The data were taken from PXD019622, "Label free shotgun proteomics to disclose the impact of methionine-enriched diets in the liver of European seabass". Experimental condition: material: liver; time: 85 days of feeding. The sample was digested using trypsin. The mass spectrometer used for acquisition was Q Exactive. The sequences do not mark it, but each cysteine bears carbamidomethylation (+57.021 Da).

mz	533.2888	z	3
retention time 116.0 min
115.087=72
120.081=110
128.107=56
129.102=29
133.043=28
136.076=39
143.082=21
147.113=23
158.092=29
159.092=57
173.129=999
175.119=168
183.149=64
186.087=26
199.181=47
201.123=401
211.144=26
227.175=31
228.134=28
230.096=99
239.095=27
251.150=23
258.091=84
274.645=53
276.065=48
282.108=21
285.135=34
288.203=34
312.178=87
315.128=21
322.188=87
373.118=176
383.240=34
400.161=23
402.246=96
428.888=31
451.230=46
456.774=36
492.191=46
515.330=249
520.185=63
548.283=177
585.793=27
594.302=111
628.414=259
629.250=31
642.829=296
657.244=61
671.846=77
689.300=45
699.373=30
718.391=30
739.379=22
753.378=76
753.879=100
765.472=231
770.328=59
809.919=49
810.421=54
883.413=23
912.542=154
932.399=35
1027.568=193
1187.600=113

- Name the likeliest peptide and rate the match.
  SILPCDFHLLNLR
Certainty: firm
Competing matches: none

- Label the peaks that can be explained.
  y1 175.119; y2 288.203; y3 402.246; y4 515.330; y5 628.414; y6 765.472; y6++ 383.240; y7 912.542; y7++ 456.774; y8 1027.568; y9 1187.600; y9++ 594.302; y10++ 642.829; y10+++ 428.888; y11++ 699.373; b2 201.123; y1-NH3 158.092; y9-NH3++ 585.793; a2 173.129; int. LP-CO 183.149; int. IL-CO 199.181; int. LP 211.144; int. IL 227.175; int. LN 228.134; int. PC-CO 230.096; int. HL 251.150; int. PC 258.091; int. CD 276.065; int. FH 285.135; int. PCD 373.118; int. DFH 400.161; int. PCDF 520.185; int. PCDFH 657.244; int. PCDFHL 770.328; immonium F 120.081; immonium C(cam) 133.043